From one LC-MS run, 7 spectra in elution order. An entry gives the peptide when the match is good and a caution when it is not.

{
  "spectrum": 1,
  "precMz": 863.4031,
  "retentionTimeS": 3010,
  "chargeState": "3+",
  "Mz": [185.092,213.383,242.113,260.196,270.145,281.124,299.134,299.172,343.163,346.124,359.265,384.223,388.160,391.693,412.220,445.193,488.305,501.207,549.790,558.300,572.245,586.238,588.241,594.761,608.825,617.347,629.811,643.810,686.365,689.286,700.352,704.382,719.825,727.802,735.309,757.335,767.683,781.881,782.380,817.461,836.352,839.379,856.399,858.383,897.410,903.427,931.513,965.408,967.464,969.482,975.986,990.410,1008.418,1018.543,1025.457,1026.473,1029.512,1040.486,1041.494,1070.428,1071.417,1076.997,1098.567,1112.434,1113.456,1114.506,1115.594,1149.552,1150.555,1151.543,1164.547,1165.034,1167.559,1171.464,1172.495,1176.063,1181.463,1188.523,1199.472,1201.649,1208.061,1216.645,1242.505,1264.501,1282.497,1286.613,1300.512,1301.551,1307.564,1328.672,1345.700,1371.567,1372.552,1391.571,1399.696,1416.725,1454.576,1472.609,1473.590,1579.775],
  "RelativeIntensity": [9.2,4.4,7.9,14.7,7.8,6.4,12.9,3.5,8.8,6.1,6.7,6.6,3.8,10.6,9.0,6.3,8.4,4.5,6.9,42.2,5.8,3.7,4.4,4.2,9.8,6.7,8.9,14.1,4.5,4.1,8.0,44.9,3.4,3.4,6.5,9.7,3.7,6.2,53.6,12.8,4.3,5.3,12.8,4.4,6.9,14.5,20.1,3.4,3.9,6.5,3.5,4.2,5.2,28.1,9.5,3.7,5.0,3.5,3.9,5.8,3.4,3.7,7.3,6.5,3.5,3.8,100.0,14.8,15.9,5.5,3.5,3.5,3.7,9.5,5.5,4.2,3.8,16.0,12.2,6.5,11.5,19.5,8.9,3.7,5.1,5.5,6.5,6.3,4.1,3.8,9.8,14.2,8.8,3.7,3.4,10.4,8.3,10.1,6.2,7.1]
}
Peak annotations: internal PS 185.092; b3-H2O 242.113; y2 260.196; internal PSN-H2O 281.124; internal PSN 299.134; b4-H2O 343.163; internal SEE 346.124; y3 359.265; internal SHY 388.160; internal PSNI 412.220; internal SEEV 445.193; y4 488.305; internal EFSH 501.207; y10-NH3²⁺ 549.790; y10²⁺ 558.300; b10²⁺ 586.238; y11²⁺ 608.825; y5 617.347; y6-H2O 686.365; y13-NH3²⁺ 700.352; y6 704.382; b13-H2O²⁺ 727.802; y14-NH3²⁺ 781.881; y14-NH3²⁺+i 782.380; y7 817.461; y8 931.513; y17-NH3²⁺ 967.464; y17²⁺ 975.986; b9-H2O 990.410; b9 1008.418; y9 1018.543; y18²⁺ 1040.486; y10-NH3 1098.567; y10 1115.594; y20²⁺ 1164.547; b10 1171.464; y21-CH4SO²⁺ 1176.063; y21²⁺ 1208.061; y11 1216.645; b11 1242.505; y12-NH3 1328.672; y12 1345.700; b12 1371.567; y13-NH3 1399.696; y13 1416.725; b13-H2O 1454.576; b13 1472.609; y14 1579.775
Peptide matches:
- ATSTM(+15.99)EFSHYAETPSNISEEVIK selected as M+1 (high, 99%)
Calculated mass: 2586.1796 Da
Bond coverage: 17 of 22

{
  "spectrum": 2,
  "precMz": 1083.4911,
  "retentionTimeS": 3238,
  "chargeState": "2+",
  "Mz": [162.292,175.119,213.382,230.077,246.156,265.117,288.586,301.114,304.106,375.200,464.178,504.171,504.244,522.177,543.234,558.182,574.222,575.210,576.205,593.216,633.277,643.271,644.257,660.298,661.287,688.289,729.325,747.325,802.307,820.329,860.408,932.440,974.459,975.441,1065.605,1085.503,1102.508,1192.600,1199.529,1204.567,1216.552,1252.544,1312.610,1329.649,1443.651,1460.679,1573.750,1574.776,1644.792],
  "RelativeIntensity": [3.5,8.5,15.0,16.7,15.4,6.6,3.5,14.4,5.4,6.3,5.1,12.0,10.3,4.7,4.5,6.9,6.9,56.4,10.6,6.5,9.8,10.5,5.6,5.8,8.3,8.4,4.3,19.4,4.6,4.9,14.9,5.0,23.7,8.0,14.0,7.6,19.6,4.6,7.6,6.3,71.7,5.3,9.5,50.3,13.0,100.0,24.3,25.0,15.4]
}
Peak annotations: y1 175.119; internal N(+0.98)N 230.077; y2 246.156; a2 265.117; internal N(+0.98)NA 301.114; y3 375.200; internal YN(+0.98)NA 464.178; b4-H2O 504.171; y4 504.244; b4 522.177; b5-H2O 575.210; b5 593.216; y5 633.277; b6-H2O 688.289; y6-H2O 729.325; y6 747.325; b7-NH3 820.329; y7 860.408; y8 974.459; y9-NH3 1085.503; y9 1102.508; y10-NH3 1199.529; y10 1216.552; y11-NH3 1312.610; y11 1329.649; y12-NH3 1443.651; y12 1460.679; y13 1573.750; y14 1644.792
Peptide matches:
- EYN(+0.98)NAIMLNQNLNEEEAR (low, 45%)
- EYNN(+0.98)AIMLNQNLNEEEAR (low, 45%)
Source protein: Cytochrome c, mono-and diheme variants (SAMN05192540_0922, A0A1H4KGI1)
Residues: 133-150

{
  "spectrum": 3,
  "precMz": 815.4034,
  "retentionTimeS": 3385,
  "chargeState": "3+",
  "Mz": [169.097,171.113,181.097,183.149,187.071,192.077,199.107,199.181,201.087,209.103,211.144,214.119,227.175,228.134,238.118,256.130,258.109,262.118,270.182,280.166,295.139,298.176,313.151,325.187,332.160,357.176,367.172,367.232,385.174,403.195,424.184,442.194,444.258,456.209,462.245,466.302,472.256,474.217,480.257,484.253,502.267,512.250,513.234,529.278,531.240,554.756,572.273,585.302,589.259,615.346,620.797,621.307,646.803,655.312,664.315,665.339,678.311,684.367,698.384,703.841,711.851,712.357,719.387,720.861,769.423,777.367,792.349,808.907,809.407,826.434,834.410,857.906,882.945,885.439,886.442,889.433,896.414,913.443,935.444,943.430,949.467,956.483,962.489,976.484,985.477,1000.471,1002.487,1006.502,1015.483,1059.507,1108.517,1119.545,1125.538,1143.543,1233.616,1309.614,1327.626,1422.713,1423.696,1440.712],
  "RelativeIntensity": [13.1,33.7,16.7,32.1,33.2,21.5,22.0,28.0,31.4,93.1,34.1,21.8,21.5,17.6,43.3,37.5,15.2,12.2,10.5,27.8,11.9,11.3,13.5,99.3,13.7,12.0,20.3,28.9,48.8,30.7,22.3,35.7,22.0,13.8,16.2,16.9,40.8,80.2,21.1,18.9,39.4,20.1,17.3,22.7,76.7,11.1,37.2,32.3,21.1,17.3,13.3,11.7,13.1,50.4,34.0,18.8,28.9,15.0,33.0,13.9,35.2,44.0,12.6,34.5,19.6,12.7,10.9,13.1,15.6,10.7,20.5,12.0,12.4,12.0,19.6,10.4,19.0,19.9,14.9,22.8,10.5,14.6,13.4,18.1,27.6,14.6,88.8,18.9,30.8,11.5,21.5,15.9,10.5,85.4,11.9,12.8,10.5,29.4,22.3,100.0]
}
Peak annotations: internal PT-CO 171.113; internal PT-H2O 181.097; internal IP-CO 183.149; internal GE 187.071; internal PT 199.107; y2-H2O 201.087; b2 209.103; internal IP 211.144; internal IN 228.134; internal GPT-H2O 238.118; internal GPT 256.130; y3-H2O 258.109; internal NF 262.118; internal PSI-H2O 280.166; internal QPS-H2O 295.139; internal PSI 298.176; internal QPS 313.151; internal PIN 325.187; b4 367.172; internal PTGE 385.174; internal FGPT 403.195; internal EQPS 442.194; y5-H2O 456.209; b5-H2O 462.245; internal PINF 472.256; y5 474.217; b5 480.257; y6-H2O 513.234; internal PINFG 529.278; y6 531.240; b10²⁺ 572.273; b11²⁺ 620.797; b12-H2O²⁺ 655.312; b12²⁺ 664.315; y7 678.311; b13-H2O²⁺ 711.851; b13-H2O²⁺+i 712.357; b13²⁺ 720.861; y8 792.349; b16²⁺ 882.945; b8 886.442; b17²⁺ 956.483; b18-NH3²⁺ 976.484; y10 1002.487; b9 1015.483; b10-H2O 1125.538; b10 1143.543; b12-H2O 1309.614; b12 1327.626; b13-H2O 1422.713; b13-NH3 1423.696; b13 1440.712
Peptide matches:
- AHGTIKDYEQPSIPINFGPTGEA selected as M+2 (low, 50%)
- AHGTIKDYEQPSIPLNFGPTGEA selected as M+2 (low, 50%)

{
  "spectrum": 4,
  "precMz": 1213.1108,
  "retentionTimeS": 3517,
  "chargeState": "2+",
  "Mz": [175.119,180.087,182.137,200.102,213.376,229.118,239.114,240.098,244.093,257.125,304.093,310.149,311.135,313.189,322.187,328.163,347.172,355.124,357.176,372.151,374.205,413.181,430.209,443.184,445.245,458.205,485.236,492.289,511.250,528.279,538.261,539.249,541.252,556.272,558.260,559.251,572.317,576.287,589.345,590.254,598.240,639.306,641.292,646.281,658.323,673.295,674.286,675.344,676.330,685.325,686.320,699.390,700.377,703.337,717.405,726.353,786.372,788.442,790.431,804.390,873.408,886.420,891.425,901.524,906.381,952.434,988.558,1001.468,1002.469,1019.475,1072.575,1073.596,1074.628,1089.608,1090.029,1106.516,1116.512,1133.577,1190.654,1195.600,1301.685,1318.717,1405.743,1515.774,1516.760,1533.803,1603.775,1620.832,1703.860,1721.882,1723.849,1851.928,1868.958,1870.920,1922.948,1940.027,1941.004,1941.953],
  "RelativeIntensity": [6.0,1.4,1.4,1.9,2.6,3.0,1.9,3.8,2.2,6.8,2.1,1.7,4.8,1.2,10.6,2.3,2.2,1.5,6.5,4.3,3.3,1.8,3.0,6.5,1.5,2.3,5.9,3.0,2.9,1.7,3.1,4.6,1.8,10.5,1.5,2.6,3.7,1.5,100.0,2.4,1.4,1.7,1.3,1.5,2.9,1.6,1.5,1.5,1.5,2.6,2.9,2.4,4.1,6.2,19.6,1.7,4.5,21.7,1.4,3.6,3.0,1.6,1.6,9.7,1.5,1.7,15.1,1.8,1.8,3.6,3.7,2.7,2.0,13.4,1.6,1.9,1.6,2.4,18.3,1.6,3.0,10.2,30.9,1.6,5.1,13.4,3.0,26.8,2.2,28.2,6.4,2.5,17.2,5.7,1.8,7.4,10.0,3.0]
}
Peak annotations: y1 175.119; internal QA 200.102; b2 229.118; internal DQ 244.093; internal QQ 257.125; internal LAQ 313.189; y2 322.187; internal QQA 328.163; internal QAF 347.172; b3 357.176; internal DQQ 372.151; b4 485.236; y4 492.289; a5 528.279; b5-H2O 538.261; b5-NH3 539.249; b5 556.272; y5-NH3 572.317; y5 589.345; a6 675.344; b6-H2O 685.325; b6-NH3 686.320; y6-NH3 700.377; b6 703.337; y6 717.405; b7-H2O 786.372; y7 788.442; b7 804.390; b8-H2O 873.408; b8 891.425; y8 901.524; y9 988.558; b9-H2O 1001.468; b9-H2O+i 1002.469; b9 1019.475; y10-NH3 1072.575; y10 1089.608; b10 1106.516; y11 1190.654; y12-NH3 1301.685; y12 1318.717; y13 1405.743; y14-NH3 1516.760; y14 1533.803; y15 1620.832; y16-H2O 1703.860; y16 1721.882; y17-NH3 1851.928; y17 1868.958; y18-NH3 1922.948
Peptide matches:
- LDQQAFTSQSQTTSLAQPGIFR selected as M+1 (high, 99%)
Calculated mass: 2423.2081 Da
Bond coverage: 19 of 21

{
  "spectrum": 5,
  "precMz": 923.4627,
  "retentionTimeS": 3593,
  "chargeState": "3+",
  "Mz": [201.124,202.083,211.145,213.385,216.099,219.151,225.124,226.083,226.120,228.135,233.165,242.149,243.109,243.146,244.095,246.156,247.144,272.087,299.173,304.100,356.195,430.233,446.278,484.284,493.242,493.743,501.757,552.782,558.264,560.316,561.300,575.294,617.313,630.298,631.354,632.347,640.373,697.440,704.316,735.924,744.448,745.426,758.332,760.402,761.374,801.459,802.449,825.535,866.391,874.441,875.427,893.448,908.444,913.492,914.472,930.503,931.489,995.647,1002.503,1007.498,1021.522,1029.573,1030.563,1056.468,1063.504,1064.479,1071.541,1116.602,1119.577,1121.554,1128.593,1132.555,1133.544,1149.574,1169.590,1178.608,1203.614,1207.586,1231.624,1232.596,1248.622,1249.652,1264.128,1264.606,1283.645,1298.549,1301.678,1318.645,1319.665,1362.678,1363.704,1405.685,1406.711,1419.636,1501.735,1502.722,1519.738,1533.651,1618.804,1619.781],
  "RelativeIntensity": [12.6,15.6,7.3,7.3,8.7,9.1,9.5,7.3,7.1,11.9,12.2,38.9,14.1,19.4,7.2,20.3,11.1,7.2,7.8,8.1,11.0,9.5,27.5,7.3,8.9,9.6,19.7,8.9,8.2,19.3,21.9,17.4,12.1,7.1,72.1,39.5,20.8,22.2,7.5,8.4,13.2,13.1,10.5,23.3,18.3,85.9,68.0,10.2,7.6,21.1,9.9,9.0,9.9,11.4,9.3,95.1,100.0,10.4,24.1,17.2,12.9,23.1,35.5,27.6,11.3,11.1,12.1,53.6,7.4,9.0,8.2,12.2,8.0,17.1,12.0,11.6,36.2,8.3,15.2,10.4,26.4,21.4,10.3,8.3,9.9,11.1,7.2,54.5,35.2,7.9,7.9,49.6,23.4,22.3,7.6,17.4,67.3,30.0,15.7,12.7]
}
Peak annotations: internal SL 201.124; internal NS 202.083; internal EN-CO 216.099; internal FV-CO 219.151; b2-NH3 225.124; internal EN-H2O 226.083; b2 242.149; internal QN 243.109; internal NK 243.146; internal EN 244.095; y2 246.156; internal FV 247.144; internal IAN 299.173; b3 356.195; y4 446.278; b4 484.284; b8-NH3²⁺ 493.242; b8-NH3²⁺+i 493.743; b8²⁺ 501.757; y5 560.316; b9²⁺ 575.294; b5 631.354; y7 744.448; b6 760.402; y8 801.459; b7 874.441; y9 930.503; b8 1002.503; y10 1029.573; y11 1116.602; b9-NH3 1132.555; y21-H2O²⁺ 1133.544; b9 1149.574; y12 1203.614; b10-NH3 1231.624; b10 1248.622; y13 1318.645; b11 1362.678; y14 1405.685; y15-H2O 1501.735; y15-NH3 1502.722; y15 1519.738; y16 1618.804
Peptide matches:
- LQNKFENQFVNSN(+0.98)SSVEGIANSLAR selected as M+1 (fairly high, 85%)
Calculated mass: 2766.3573 Da
Bond coverage: 20 of 24

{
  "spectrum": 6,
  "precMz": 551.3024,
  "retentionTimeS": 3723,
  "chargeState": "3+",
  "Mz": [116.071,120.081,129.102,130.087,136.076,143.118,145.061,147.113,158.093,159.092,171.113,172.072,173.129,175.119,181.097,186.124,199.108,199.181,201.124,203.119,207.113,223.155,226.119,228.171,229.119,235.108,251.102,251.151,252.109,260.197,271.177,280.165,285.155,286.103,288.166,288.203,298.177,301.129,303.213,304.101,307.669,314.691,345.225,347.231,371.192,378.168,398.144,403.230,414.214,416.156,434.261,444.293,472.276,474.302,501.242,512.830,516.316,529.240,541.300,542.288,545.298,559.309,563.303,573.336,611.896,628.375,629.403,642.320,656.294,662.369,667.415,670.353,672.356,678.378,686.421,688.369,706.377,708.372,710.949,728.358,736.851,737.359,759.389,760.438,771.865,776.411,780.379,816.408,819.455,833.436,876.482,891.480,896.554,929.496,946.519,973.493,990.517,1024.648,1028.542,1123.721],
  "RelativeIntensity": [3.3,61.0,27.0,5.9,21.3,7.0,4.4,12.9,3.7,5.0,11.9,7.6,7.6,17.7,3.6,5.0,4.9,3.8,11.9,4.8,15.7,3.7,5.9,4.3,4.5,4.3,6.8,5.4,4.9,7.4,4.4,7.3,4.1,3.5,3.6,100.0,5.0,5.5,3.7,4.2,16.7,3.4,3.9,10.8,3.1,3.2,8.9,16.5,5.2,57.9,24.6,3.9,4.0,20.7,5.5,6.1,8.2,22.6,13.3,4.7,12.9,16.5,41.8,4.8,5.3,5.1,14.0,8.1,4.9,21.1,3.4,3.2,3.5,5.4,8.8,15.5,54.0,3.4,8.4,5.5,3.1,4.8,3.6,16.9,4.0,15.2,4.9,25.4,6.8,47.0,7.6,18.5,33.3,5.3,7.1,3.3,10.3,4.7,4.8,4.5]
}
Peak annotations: immonium F 120.081; y1-H2O 129.102; y1-NH3 130.087; y1 147.113; b2-NH3 199.108; y2 260.197; internal LGN 285.155; y3 347.231; internal E(+14.02)SF 378.168; y4 434.261; b4 472.276; b5-H2O 541.300; b5-NH3 542.288; b10²⁺ 545.298; b5 559.309; y5 563.303; y6 662.369; a6 678.378; b6-H2O 688.369; b6 706.377; y7-NH3 759.389; y7 776.411; y8-NH3 816.408; b7 819.455; y8 833.436; b8 876.482; y9-NH3 929.496; y9 946.519; b9-NH3 973.493; b9 990.517
Peptide matches:
- KSLE(+14.02)SFLGNVESSLK (fairly high, 85%)
Calculated mass: 1650.8829 Da
Bond coverage: 11 of 14

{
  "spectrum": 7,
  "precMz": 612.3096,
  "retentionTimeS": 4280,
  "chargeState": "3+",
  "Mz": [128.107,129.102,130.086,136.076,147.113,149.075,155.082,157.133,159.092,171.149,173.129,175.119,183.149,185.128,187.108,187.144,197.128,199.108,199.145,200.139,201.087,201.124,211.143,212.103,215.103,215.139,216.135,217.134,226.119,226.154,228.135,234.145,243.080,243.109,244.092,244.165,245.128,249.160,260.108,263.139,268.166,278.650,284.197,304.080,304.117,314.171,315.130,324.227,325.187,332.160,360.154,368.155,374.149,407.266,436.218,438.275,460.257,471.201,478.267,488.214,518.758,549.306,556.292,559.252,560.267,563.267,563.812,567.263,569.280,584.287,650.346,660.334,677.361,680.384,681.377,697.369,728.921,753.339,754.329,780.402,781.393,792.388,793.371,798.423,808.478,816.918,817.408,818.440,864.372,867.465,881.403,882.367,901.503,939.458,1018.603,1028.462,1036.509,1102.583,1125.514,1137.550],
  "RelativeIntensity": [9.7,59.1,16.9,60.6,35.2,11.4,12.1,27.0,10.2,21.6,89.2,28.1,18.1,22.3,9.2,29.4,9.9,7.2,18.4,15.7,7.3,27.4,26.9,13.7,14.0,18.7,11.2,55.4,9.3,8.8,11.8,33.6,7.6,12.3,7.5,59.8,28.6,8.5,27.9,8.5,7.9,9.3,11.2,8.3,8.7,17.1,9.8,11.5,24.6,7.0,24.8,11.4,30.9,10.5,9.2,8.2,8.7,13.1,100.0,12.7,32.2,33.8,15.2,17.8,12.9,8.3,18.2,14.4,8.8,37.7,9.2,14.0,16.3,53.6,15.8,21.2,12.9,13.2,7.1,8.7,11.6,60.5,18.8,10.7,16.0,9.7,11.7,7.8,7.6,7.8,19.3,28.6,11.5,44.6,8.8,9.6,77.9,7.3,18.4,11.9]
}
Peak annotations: y1-H2O 129.102; y1-NH3 130.086; y1 147.113; y2-H2O 216.135; y2 234.145; b2-NH3 243.080; b2 260.108; internal DQA 315.130; internal PLL 324.227; internal NPL 325.187; internal PFS 332.160; internal PFD 360.154; b3 374.149; y4-H2O 460.257; b4 471.201; y4 478.267; internal PFDQ 488.214; y9²⁺ 518.758; y5 549.306; a5 556.292; internal PFDQA 559.252; b5-NH3 567.263; y10²⁺ 569.280; b5 584.287; y6-NH3 660.334; y6 677.361; b6 697.369; b7-H2O 780.402; b7-NH3 781.393; y7 792.388; b7 798.423; y8 939.458; y9 1036.509; y10 1137.550
Peptide matches:
- MQNPLLTPFDQAPFSK selected as M+1 (high, 99%)
Calculated mass: 1832.9131 Da
Bond coverage: 13 of 15

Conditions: Sample from Maribacter sp. MAR_2009_72. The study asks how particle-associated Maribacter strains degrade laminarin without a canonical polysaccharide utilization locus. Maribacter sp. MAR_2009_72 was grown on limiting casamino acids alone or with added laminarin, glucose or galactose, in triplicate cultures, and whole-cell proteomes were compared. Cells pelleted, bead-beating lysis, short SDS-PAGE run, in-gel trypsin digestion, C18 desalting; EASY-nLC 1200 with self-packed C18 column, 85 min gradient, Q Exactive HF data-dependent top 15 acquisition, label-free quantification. Sample conditions: strain: MAR_2009_72 (DSM 29384); material: cells; medium: HaHa_100V with 0.3 g/L casamino acids; treatment: galactose; dose: 2 g/L; time: harvest at OD600 0.25. Proteins were digested with trypsin. Acquisition: HCD on Q Exactive HF.